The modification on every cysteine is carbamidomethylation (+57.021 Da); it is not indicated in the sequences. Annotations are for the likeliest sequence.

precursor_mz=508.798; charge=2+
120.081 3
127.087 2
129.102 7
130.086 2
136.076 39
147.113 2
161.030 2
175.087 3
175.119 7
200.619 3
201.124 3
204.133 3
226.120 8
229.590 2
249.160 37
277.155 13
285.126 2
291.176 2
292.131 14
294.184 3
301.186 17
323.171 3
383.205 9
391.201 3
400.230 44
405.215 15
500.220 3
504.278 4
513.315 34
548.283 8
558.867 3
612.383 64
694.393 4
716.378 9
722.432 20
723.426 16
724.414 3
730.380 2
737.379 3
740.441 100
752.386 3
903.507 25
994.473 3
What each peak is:
175.119  y1 +R
400.230  y3 +PQ
513.315  y4 +L
612.383  y5 +V
740.441  y6 +Q
903.507  y7 +Y
277.155  b2 +IY
405.215  b3 +Q
504.278  b4 +V
383.205  y3-NH3
249.160  a2
226.120  internal PQ
292.131  internal YQ
391.201  internal YQV
136.076  imm. Y
Likeliest peptide: IYQVLPQR
Confidence: 99%
Modified residues: none
Calculated monoisotopic mass: 1015.5815 Da
Matched intensity: 75%
Cleavages seen: 6 of 7
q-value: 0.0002

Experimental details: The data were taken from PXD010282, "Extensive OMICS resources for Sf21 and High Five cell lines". The study covers Spodoptera frugiperda and Trichoplusia ni. The sample: strain: High Five; material: cells; extract: tryptic peptides, high pH reversed-phase prefractionated; method: MaxQuant Andromeda peak list, HCD FTMS. The digesting enzyme was trypsin. Fragment peaks have been charge-reduced to 1+ wherever their charge could be determined.